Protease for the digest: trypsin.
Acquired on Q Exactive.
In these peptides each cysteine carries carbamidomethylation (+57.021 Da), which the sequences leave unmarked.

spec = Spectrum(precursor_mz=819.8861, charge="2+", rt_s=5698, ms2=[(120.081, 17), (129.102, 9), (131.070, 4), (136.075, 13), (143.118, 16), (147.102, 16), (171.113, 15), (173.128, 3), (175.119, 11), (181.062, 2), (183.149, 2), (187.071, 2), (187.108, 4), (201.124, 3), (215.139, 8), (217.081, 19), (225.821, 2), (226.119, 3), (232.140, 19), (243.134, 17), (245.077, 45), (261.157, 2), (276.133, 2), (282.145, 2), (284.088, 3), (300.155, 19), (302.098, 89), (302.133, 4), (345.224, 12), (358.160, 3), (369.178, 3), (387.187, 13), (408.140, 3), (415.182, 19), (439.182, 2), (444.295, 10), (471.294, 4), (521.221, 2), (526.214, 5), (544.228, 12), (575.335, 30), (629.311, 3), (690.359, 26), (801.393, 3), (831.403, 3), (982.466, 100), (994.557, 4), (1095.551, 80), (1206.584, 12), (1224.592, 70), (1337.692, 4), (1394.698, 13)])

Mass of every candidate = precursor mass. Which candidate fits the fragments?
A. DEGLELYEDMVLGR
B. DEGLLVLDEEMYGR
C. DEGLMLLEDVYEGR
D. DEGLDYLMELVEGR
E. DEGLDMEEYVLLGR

A = DEGLELYEDMVLGR. Matched b and y ions per candidate: 14 for A, 8 for B, 8 for C, 8 for D and 9 for E.

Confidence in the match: 99%
Labelled peaks: immonium Y 136.075, internal GL-CO 143.118, internal GL 171.113, y1 175.119, internal EG 187.071, internal LE-CO 215.139, a2 217.081, y2 232.140, internal LE 243.134, b2 245.077, internal EGL-H2O 282.145, b3-H2O 284.088, internal EGL 300.155, b3 302.098, y3 345.224, a4 387.187, internal YED 408.140, b4 415.182, y4 444.295, internal LYED 521.221, b5-H2O 526.214, b5 544.228, y5 575.335, y6 690.359, y7-H2O 801.393, y8 982.466, y9 1095.551, y10-H2O 1206.584, y10 1224.592, y12 1394.698